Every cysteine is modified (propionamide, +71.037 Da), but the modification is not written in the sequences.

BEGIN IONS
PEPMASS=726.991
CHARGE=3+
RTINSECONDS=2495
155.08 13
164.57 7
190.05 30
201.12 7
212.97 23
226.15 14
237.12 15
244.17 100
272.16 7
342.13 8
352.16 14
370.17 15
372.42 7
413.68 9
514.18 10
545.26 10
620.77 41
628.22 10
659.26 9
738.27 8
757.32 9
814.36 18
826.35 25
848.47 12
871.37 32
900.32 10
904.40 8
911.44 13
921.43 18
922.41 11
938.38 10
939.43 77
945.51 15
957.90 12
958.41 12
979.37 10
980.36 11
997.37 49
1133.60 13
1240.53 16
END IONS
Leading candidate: GSPFHNDALPGSQGGPDEGDPK
Match confidence: 90%
Modified residues: none | Calculated monoisotopic mass: 2177.9614 Da | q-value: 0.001 | Protein match: RIPOR family member 3 (RIPOR3, A0A3Q1LU26) | Residues: 486-507 | Species: Bos taurus | Measured neutral mass: 2177.951 Da | Order not shown by the fragments: G1-A8, P10-Q13, P16-D17, E18-D20, P21-K22
Matched peaks: 155.08 -> int(PG); 226.15 -> y2-H2O; 244.17 -> y2; 342.13 -> int(PDE); 370.17 -> y7-H2O++; 413.68 -> b8++; 514.18 -> int(PDEGD); 545.26 -> y5; 620.77 -> y13++; 757.32 -> y7; 814.36 -> y8; 826.35 -> b8; 871.37 -> y9; 921.43 -> b9-H2O; 922.41 -> b9-NH3; 939.43 -> b9; 1240.53 -> y13

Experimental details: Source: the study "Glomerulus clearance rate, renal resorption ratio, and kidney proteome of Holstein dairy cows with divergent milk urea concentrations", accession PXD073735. Biological source: Bos taurus. Conditions of this sample: strain: German Holstein; material: kidney cortex and medulla; medium: total mixed ration, 15% crude protein. Enzymatic digestion was performed using trypsin. Note that the instrument was Q Exactive HF.